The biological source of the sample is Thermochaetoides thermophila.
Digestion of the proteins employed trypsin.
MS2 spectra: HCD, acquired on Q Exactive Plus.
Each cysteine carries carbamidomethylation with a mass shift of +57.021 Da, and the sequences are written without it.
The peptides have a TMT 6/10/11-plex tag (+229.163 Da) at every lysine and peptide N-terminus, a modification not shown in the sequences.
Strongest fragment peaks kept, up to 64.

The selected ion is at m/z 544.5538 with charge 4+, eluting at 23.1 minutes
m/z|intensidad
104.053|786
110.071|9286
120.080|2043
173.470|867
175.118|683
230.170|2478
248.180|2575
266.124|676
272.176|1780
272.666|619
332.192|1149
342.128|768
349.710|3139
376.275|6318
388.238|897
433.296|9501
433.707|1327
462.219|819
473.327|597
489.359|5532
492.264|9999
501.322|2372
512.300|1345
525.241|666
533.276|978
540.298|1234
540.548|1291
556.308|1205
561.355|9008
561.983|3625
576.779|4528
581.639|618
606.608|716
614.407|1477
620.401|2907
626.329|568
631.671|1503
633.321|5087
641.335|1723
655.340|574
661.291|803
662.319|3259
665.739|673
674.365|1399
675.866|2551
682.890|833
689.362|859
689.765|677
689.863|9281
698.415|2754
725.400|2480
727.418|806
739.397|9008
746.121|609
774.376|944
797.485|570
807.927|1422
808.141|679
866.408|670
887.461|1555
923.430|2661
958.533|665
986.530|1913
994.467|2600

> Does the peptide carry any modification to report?
No, there is none to report.

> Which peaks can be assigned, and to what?
110.071 is H immonium, 120.080 is F immonium, 230.170 is cleaved tag, 266.124 is internal-HQ, 272.666 is y3-17(2+), 342.128 is internal-PED, 349.710 is y4(2+), 376.275 is y1, 433.296 is y2, 492.264 is b2, 540.298 is p-17(4+), 540.548 is p-17(4+)+i, 561.355 is y3, 561.983 is y12(3+), 576.779 is b7(2+), 581.639 is b12(3+), 633.321 is b8(2+), 682.890 is y10(2+), 689.863 is b9(2+), 698.415 is y4, 739.397 is b10(2+), 797.485 is y5, 807.927 is b11(2+)

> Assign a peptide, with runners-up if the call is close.
FDYRPEDLIVHQGK
Confidence: confident

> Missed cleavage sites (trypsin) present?
None present.

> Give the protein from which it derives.
Formate dehydrogenase (FDH, G0SGU4, Chaetomium thermophilum), residues 340 to 353.

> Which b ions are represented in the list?
b2, b7, b8, b9, b10, b11 and b12.

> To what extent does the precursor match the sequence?
Compared with the calculated m/z (544.5545), the error amounts to -1.3 ppm.